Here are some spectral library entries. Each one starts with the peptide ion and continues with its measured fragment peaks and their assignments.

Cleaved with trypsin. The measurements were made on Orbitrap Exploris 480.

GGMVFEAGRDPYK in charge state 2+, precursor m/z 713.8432
#1 mz = 101.07, y = 3
#2 mz = 104.05, y = 75, annotation = immonium M
#3 mz = 120.08, y = 11, annotation = immonium F
#4 mz = 129.10, y = 14, annotation = y1-H2O
#5 mz = 130.09, y = 15, annotation = y1-NH3
#6 mz = 136.08, y = 5, annotation = immonium Y
#7 mz = 147.11, y = 31, annotation = y1
#8 mz = 171.07, y = 3
#9 mz = 201.07, y = 9
#10 mz = 203.12, y = 5
#11 mz = 214.15, y = 2
#12 mz = 218.10, y = 7, annotation = a3
#13 mz = 219.15, y = 5, annotation = int. VF-CO
#14 mz = 231.11, y = 3
#15 mz = 233.13, y = 12, annotation = int. PY-CO
#16 mz = 246.09, y = 70, annotation = b3
#17 mz = 247.14, y = 4, annotation = int. VF
#18 mz = 249.12, y = 3, annotation = int. FE-CO
#19 mz = 261.12, y = 9, annotation = int. PY
#20 mz = 262.12, y = 3
#21 mz = 277.12, y = 5, annotation = int. FE
#22 mz = 310.18, y = 13, annotation = y2
#23 mz = 317.16, y = 24, annotation = a4
#24 mz = 345.16, y = 18, annotation = b4
#25 mz = 348.14, y = 3
#26 mz = 365.16, y = 2
#27 mz = 393.16, y = 4
#28 mz = 400.19, y = 5, annotation = int. AGRD
#29 mz = 407.23, y = 51, annotation = y3
#30 mz = 416.23, y = 3
#31 mz = 447.21, y = 3
#32 mz = 464.23, y = 4
#33 mz = 522.25, y = 2, annotation = y4
#34 mz = 529.23, y = 6
#35 mz = 541.77, y = 11, annotation = y9++
#36 mz = 545.26, y = 2
#37 mz = 561.28, y = 4
#38 mz = 591.30, y = 9, annotation = y10++
#39 mz = 656.82, y = 3, annotation = y11++
#40 mz = 676.30, y = 17
#41 mz = 678.32, y = 5
#42 mz = 735.38, y = 24, annotation = y6
#43 mz = 775.37, y = 7
#44 mz = 788.40, y = 3, annotation = y7-H2O
#45 mz = 789.38, y = 5
#46 mz = 806.41, y = 47, annotation = y7
#47 mz = 905.43, y = 6, annotation = b9
#48 mz = 908.43, y = 3
#49 mz = 917.45, y = 10, annotation = y8-H2O
#50 mz = 918.43, y = 7, annotation = y8-NH3
#51 mz = 935.46, y = 55, annotation = y8
#52 mz = 937.43, y = 3
#53 mz = 948.47, y = 9
#54 mz = 954.43, y = 11
#55 mz = 1020.45, y = 73, annotation = b10
#56 mz = 1064.51, y = 7, annotation = y9-H2O
#57 mz = 1065.50, y = 9, annotation = y9-NH3
#58 mz = 1066.49, y = 3
#59 mz = 1082.52, y = 100, annotation = y9
#60 mz = 1117.51, y = 2, annotation = b11
#61 mz = 1181.59, y = 16, annotation = y10
#62 mz = 1252.58, y = 10, annotation = a12
#63 mz = 1280.57, y = 10, annotation = b12
#64 mz = 1298.58, y = 3
Match probability: 99%